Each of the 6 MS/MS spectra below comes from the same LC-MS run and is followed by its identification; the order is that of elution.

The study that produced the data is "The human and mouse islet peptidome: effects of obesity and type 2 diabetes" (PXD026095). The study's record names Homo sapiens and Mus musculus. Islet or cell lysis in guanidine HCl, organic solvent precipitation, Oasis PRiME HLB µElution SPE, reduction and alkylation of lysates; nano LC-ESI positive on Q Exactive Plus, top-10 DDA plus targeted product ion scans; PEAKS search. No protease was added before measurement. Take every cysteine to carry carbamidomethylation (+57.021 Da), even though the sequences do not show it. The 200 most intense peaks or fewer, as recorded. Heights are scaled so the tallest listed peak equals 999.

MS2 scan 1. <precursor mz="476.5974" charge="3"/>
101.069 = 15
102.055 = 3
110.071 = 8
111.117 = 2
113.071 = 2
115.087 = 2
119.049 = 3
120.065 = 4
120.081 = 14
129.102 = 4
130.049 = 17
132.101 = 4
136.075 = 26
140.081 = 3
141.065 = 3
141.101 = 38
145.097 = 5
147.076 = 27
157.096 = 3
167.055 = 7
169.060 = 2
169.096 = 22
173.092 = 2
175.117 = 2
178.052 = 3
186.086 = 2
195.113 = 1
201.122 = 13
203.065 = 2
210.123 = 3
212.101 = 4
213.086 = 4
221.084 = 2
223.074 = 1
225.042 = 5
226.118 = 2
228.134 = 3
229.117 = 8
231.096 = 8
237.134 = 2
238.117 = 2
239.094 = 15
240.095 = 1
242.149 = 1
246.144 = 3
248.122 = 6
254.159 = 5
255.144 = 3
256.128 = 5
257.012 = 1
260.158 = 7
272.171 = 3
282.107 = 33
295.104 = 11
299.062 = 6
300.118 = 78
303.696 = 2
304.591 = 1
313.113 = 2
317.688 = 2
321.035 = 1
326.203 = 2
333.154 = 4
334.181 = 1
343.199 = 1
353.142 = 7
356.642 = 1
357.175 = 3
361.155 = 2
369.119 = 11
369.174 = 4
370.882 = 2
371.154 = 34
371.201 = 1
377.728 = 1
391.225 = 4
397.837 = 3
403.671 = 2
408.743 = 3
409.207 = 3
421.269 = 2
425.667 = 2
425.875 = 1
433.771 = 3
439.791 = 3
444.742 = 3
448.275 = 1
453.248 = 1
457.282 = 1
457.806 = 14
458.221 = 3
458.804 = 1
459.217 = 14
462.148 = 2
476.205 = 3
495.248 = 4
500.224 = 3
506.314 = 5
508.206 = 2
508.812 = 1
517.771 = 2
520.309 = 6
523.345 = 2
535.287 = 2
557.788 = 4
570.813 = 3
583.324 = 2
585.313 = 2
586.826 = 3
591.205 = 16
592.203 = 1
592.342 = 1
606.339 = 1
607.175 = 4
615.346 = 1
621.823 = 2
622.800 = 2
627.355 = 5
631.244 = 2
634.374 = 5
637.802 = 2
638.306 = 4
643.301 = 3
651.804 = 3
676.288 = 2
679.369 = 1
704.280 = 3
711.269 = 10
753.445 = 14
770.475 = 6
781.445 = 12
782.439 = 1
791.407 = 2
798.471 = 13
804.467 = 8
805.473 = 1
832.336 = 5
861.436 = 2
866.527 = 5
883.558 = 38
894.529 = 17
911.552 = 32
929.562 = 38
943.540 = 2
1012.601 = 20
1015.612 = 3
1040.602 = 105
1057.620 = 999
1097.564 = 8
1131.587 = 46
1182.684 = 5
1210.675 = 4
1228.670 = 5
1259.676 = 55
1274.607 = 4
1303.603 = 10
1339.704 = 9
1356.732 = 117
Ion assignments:
y1: 147.076
y2: 260.158
y4: 535.287
y6: 804.467
y8: 1057.620
y9++: 586.826
y10: 1259.676
y11: 1356.732
b2: 169.096
b3: 256.128
b4: 371.154
y1-NH3: 130.049
y2-H2O: 242.149
y7-NH3: 943.540
y8-NH3: 1040.602
y11-NH3: 1339.704
b3-H2O: 238.117
b4-H2O: 353.142
a2: 141.101
a3: 228.134
internal-SD: 203.065
internal-DP: 213.086
internal-PR: 254.159
internal-PSD-H2O: 282.107
internal-PSD: 300.118
internal-PRLR: 523.345
internal-PRLRQF: 798.471
imm Q: 101.069
imm F: 120.081
y6 isotope: 805.473
Candidate sequences:
#1 APSDPRLRQFLQ, probability 90%

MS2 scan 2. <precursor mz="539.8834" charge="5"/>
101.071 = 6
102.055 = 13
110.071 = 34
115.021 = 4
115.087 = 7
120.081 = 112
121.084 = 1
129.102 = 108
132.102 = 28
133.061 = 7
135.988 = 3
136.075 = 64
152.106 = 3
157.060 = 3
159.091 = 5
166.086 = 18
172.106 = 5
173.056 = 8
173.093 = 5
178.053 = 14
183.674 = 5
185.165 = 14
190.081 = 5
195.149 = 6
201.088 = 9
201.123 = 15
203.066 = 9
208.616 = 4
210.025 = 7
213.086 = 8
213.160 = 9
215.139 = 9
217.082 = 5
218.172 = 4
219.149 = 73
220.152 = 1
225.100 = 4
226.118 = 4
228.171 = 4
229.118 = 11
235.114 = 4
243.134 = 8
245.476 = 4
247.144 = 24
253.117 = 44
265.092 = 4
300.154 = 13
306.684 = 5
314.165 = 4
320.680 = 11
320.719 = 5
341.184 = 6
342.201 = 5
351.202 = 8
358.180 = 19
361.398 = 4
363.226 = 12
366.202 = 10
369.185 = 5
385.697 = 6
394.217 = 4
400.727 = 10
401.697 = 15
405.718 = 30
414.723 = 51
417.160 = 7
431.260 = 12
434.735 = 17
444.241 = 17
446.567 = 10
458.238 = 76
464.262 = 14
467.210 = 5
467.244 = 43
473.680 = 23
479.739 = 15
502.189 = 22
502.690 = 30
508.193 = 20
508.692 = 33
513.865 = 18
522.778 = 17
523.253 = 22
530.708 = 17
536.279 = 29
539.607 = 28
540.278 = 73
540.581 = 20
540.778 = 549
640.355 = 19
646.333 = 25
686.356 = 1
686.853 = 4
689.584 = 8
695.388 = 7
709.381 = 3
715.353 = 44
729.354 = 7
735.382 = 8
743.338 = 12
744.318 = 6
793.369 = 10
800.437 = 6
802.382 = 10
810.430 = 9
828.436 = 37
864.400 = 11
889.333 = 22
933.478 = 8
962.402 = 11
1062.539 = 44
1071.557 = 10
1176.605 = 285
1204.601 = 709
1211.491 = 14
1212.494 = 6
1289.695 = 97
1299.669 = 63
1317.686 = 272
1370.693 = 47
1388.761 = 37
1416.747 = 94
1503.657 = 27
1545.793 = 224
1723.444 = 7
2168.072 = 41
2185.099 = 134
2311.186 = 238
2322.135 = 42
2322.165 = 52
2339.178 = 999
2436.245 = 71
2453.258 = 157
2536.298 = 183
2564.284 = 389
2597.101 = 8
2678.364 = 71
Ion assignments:
y1: 132.102
y22++: 1299.669
b2: 213.086
b3: 369.185
b6: 715.353
b6++: 358.180
b7: 828.436
b7++: 414.723
b8++: 458.238
b9: 1062.539
b18: 2185.099
b20: 2339.178
b21: 2436.245
b22: 2564.284
y2-NH3: 243.134
b7-H2O: 810.430
b7-H2O++: 405.718
b18-NH3: 2168.072
b20-NH3: 2322.165
a7: 800.437
a20: 2311.186
a22: 2536.298
precursor-H2O^5: 536.279
internal-LS: 201.123
internal-PQ: 226.118
imm Q: 101.071
imm F: 120.081
imm Y: 136.075
imm F isotope: 121.084
Candidate sequences:
#1 PDRSMKLSFRTRAYGFRDPGPQL, probability 90%

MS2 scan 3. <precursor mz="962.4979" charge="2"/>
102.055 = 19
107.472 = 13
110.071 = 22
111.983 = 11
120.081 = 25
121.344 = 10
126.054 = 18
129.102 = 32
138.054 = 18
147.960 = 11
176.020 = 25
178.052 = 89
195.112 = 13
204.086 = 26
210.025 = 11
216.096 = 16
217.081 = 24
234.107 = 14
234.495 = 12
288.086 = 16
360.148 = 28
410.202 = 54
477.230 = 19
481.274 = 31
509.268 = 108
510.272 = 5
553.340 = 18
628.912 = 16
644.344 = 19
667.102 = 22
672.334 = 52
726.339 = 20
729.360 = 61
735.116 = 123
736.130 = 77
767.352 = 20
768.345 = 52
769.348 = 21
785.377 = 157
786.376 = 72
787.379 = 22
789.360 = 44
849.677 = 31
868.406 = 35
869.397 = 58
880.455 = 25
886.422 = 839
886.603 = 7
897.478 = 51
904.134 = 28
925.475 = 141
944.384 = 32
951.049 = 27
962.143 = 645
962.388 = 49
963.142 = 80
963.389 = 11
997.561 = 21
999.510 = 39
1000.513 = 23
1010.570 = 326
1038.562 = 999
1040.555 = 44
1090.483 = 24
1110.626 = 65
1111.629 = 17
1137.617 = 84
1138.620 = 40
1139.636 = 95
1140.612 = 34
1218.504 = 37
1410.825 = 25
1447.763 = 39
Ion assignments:
y2: 234.107
y5: 477.230
y8: 789.360
y9: 886.422
y10: 999.510
b6: 672.334
b7: 729.360
b9: 925.475
b10: 1038.562
b14: 1447.763
y1-H2O: 102.055
y2-H2O: 216.096
y2-NH3: 217.081
y4-H2O: 360.148
y9-H2O: 868.406
y9-NH3: 869.397
a6: 644.344
a10: 1010.570
internal-PP: 195.112
internal-PPTN: 410.202
internal-PPTNV: 509.268
internal-PPTNV isotope: 510.272
y10 isotope: 1000.513
Candidate sequences:
#1 RSSNNLGPVLPPTNVGSNT, probability 90%

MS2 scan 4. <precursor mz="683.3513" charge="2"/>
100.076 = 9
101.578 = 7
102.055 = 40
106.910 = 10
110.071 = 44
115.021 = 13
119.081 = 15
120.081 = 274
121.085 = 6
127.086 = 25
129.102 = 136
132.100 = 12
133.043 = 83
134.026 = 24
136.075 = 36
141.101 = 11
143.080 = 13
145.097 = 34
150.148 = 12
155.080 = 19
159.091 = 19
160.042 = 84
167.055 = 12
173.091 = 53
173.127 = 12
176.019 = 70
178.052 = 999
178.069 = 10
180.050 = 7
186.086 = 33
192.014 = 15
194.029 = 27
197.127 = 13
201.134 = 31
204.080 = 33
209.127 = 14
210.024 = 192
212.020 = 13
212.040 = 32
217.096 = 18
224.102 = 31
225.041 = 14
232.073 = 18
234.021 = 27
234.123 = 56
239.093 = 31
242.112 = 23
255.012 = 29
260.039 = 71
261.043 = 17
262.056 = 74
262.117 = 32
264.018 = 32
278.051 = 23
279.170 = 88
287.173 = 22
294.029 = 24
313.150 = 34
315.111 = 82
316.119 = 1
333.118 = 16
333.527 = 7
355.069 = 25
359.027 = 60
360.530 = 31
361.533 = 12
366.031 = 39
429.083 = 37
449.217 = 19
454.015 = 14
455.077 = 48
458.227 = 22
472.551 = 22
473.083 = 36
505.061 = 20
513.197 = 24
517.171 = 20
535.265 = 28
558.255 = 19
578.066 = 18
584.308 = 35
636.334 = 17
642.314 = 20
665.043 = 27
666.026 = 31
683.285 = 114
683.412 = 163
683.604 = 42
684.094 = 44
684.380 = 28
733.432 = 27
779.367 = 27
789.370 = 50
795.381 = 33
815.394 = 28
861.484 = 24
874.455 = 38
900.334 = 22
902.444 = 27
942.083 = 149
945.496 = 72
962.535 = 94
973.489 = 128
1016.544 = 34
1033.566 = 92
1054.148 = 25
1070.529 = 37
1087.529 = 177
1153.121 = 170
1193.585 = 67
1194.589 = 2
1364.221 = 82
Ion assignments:
y1: 132.100
y2: 279.170
y6: 733.432
y7: 861.484
y8: 962.535
y9: 1033.566
y10: 1193.585
b2: 173.091
b3: 333.118
b7: 789.370
b8: 902.444
b9: 973.489
b10: 1087.529
y8-NH3: 945.496
y9-NH3: 1016.544
b2-H2O: 155.080
b3-H2O: 315.111
b10-H2O++: 535.265
a2: 145.097
a8: 874.455
imm F: 120.081
imm C(cam): 133.043
imm F isotope: 121.085
y10 isotope: 1194.589
Candidate sequences:
#1 ATCATQRLANFL, probability 99%

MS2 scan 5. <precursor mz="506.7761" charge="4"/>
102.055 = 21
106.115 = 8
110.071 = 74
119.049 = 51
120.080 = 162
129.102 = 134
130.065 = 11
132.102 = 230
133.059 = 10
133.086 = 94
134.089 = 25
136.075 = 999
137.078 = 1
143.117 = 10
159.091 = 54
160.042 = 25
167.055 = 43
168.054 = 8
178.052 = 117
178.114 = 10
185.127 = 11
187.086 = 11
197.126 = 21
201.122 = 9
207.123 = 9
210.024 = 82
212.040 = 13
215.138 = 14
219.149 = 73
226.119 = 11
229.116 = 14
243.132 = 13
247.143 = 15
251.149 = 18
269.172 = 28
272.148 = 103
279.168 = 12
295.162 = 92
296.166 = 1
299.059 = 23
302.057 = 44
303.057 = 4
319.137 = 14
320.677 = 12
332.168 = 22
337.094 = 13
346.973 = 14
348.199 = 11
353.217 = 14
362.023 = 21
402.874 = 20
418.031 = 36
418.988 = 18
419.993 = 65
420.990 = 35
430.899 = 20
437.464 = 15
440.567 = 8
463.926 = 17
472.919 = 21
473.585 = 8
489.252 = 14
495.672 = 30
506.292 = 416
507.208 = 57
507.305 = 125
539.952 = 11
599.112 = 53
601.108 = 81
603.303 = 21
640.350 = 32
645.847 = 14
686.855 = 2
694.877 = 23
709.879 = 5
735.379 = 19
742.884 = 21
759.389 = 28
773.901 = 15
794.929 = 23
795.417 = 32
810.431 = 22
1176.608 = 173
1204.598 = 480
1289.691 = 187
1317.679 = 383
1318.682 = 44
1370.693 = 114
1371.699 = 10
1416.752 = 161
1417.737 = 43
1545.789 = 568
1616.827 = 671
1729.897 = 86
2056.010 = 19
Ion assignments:
y1: 132.102
y2: 295.162
b2: 247.143
b5: 640.350
b5++: 320.677
b10: 1204.598
b11: 1317.679
b12: 1416.752
b12+++: 472.919
b13: 1545.789
b14: 1616.827
b15: 1729.897
a2: 219.149
a10: 1176.608
a11: 1289.691
internal-AL: 185.127
internal-VE-CO: 201.122
internal-VE: 229.116
internal-HL: 251.149
internal-PHL: 348.199
imm E: 102.055
imm H: 110.071
imm F: 120.080
imm Y: 136.075
imm Y isotope: 137.078
y2 isotope: 296.166
b11 isotope: 1318.682
Candidate sequences:
#1 FVKQHLCGPHLVEALYL, probability 99%

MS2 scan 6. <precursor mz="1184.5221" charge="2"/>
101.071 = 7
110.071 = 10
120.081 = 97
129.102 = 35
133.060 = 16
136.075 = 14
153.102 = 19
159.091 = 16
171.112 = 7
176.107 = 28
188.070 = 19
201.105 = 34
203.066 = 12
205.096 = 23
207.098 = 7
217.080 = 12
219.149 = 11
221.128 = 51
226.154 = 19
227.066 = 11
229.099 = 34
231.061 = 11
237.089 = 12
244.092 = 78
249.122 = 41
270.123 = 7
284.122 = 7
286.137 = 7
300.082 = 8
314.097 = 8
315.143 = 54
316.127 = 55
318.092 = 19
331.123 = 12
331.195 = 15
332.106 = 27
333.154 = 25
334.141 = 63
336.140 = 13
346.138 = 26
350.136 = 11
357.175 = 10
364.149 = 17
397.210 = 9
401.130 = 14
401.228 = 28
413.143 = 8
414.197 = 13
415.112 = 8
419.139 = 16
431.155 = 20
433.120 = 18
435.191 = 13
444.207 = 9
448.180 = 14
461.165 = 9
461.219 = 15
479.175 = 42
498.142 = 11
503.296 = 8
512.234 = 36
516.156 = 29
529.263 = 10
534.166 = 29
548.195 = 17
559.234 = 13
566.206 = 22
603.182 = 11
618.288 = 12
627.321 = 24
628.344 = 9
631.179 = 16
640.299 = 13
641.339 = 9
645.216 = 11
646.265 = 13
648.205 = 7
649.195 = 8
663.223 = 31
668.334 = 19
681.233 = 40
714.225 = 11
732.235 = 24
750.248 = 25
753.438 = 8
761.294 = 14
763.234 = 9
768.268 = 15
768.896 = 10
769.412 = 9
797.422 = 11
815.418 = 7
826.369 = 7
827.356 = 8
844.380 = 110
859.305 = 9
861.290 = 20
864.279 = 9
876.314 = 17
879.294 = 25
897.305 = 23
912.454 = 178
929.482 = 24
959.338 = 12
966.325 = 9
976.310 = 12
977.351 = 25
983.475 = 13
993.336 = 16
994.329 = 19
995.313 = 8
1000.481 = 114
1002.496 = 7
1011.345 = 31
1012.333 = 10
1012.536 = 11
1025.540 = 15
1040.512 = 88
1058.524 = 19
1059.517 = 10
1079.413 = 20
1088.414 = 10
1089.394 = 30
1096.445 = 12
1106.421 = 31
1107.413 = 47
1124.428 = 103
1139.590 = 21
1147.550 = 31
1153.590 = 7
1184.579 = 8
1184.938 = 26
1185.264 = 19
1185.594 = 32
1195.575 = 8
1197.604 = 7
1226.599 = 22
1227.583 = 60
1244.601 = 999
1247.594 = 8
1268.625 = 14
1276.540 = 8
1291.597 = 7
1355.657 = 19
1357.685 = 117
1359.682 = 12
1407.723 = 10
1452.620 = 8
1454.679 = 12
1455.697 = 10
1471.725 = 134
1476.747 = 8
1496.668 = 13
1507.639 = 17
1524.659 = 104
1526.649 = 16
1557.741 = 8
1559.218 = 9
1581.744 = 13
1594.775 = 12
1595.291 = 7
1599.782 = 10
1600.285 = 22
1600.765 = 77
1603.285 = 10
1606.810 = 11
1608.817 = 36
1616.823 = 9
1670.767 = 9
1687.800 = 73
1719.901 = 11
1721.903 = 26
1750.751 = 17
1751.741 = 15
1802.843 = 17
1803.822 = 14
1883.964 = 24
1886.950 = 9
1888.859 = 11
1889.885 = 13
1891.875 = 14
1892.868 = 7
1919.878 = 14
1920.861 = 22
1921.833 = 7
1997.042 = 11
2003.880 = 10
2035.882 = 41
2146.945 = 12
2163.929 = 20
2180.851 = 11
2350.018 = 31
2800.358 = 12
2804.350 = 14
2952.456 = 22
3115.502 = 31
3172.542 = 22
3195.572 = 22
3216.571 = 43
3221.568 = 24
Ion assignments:
y1: 205.096
y2: 333.154
y3: 448.180
y5: 618.288
y7: 844.380
y8: 1000.481
y9: 1147.550
y10: 1244.601
y11: 1357.685
y12: 1471.725
y13: 1600.765
y14: 1687.800
y15: 1802.843
b2: 249.122
b3: 364.149
b4: 479.175
b5: 566.206
b6: 681.233
b7: 768.268
b8: 897.305
b9: 1011.345
b10: 1124.428
b13: 1524.659
b15: 1750.751
b17: 1920.861
b18: 2035.882
b19: 2163.929
y2-H2O: 315.143
y2-NH3: 316.127
y3-NH3: 431.155
y7-H2O: 826.369
y7-NH3: 827.356
y10-H2O: 1226.599
y10-NH3: 1227.583
y14-NH3: 1670.767
b3-H2O: 346.138
b4-H2O: 461.165
b5-H2O: 548.195
b6-H2O: 663.223
b7-H2O: 750.248
b8-H2O: 879.294
b9-H2O: 993.336
b9-NH3: 994.329
b10-H2O: 1106.421
b10-NH3: 1107.413
b13-NH3: 1507.639
a2: 221.128
a10: 1096.445
a13: 1496.668
a17: 1892.868
internal-GL: 171.112
internal-DS: 203.066
internal-TD: 217.080
internal-DD: 231.061
internal-EN: 244.092
internal-PEG: 284.122
internal-GLD: 286.137
internal-DDS-H2O: 300.082
internal-TDD-H2O: 314.097
internal-DDS: 318.092
internal-SEN: 331.123
internal-TDD: 332.106
internal-ENL: 357.175
internal-PFR: 401.228
internal-GLDQ: 414.197
internal-TDDS: 419.139
internal-DDSD: 433.120
internal-SENL: 444.207
internal-PEGLD: 512.234
internal-PFRPE: 627.321
imm Q: 101.071
imm F: 120.081
imm W: 159.091
b15 isotope: 1751.741
Candidate sequences:
#1 FTDDSDSENLPFRPEGLDQW, probability 99%